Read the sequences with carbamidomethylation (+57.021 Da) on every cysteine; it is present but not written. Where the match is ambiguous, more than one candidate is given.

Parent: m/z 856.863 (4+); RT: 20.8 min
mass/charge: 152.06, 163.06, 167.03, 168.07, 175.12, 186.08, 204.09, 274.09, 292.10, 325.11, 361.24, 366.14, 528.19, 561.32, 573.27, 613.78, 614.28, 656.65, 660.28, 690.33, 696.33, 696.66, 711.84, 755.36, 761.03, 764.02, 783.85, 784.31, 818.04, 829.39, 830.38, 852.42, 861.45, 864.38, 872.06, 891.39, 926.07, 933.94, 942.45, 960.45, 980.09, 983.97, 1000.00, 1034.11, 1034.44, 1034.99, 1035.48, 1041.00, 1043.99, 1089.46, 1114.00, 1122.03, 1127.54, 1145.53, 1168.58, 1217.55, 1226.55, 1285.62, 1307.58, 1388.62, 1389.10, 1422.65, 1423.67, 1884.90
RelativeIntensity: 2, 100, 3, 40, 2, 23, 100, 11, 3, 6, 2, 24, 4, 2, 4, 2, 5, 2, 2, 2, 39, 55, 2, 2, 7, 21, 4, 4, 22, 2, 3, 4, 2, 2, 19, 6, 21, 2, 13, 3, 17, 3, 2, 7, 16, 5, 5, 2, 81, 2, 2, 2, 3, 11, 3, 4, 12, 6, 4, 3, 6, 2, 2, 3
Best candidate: LNFSHGTHEYHAETIK, glycosylated (about 1541 Da of glycan, composition uncertain)
Reliability: 90%
Ions assigned: 361.24 -> y3; 561.32 -> y5; 861.45 -> y7; 1127.54 -> y9; 1285.62 -> y11; 711.84 -> y12²⁺; 755.36 -> y13²⁺; 168.07 -> HexNAc-2H2O; 186.08 -> HexNAc-H2O; 204.09 -> HexNAc; 366.14 -> HexHexNAc; 528.19 -> Hex2HexNAc; 573.27 -> Y2⁴⁺; 613.78 -> Y3⁴⁺; 696.33 -> Y1³⁺; 764.02 -> Y2³⁺; 818.04 -> Y3³⁺; 872.06 -> Y4³⁺; 926.07 -> Y5³⁺; 942.45 -> Y0²⁺; 1043.99 -> Y1²⁺; 1145.53 -> Y2²⁺; 1226.55 -> Y3²⁺; 1307.58 -> Y4²⁺; 1388.62 -> Y5²⁺; 696.66 -> Y1³⁺ isotope

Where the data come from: Digestion enzyme: trypsin. Peptides were fragmented with HCD.